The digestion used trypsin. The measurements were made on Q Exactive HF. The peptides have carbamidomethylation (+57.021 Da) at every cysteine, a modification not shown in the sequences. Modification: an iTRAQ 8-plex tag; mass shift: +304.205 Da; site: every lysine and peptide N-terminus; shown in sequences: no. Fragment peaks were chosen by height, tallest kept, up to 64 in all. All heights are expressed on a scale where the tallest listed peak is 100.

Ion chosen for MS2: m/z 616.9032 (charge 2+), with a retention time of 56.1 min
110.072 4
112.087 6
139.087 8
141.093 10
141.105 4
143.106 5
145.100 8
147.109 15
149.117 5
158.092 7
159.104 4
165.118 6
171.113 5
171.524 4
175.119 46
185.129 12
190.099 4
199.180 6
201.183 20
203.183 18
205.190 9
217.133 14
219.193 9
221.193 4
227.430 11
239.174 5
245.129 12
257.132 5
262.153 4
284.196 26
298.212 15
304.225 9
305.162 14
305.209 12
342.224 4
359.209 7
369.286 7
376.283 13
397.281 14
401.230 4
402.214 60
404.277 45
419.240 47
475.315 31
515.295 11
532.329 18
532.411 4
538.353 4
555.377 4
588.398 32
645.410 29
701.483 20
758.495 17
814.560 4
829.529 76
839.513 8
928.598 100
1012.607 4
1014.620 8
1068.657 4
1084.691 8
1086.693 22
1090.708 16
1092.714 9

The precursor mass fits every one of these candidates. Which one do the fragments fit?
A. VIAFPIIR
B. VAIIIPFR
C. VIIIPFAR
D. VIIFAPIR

It's B: VAIIIPFR. b and y ions matched: 5 for A, 11 for B, 3 for C and 3 for D.

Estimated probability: 0.99
Peak assignments:
112.087	imm R-NH3
158.092	y1-NH3
175.119	y1
185.129	int. AI
217.133	int. PF-CO
245.129	int. PF
298.212	int. AII
305.162	y2-NH3
376.283	a1
401.230	y3-H2O
402.214	y3-NH3
404.277	b1
419.240	y3
475.315	b2
515.295	y4-NH3
532.329	y4
588.398	b3
645.410	y5
701.483	b4
758.495	y6
814.560	b5
829.529	y7